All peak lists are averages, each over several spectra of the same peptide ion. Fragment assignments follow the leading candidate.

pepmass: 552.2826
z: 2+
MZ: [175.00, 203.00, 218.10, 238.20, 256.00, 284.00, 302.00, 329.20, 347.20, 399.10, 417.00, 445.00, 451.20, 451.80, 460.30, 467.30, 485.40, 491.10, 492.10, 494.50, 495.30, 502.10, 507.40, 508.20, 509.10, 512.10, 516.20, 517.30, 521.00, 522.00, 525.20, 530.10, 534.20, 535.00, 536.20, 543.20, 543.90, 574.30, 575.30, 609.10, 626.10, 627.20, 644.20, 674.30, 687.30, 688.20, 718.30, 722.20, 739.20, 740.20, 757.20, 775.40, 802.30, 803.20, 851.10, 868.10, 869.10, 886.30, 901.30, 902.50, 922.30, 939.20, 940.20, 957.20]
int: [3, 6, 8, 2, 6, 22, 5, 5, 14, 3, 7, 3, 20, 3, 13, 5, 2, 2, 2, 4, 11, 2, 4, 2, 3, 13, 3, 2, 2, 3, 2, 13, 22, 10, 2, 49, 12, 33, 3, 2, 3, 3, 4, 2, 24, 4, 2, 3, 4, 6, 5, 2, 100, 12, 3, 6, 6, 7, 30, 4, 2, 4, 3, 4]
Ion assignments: a2 (175.00); b2 (203.00); y2 (218.10); b3-18 (284.00); b3 (302.00); y3 (347.20); b4-18 (399.10); b4 (417.00); y8^2+ (451.20); y4 (460.30); a5 (502.10); b5-18 (512.10); b5 (530.10); p-18^2+ (543.20); y5 (574.30); y5 isotope (575.30); b6-18 (626.10); b6 (644.20); y6 (687.30); y6 isotope (688.20); b7-18 (739.20); b7-17 (740.20); b7 (757.20); y7 (802.30); y7 isotope (803.20); b8 (886.30); y8 (901.30)
Best candidate: DSVDLNLEAK, 0.99
PTMs: none
Elemental formula: C46H78N12O19
Bonds covered: 7 of 9
Taxon: Escherichia coli

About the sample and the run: The sample derives from Escherichia coli. Method used for fragmentation: CID. MS2 resolution: low (0.5 m/z tolerance).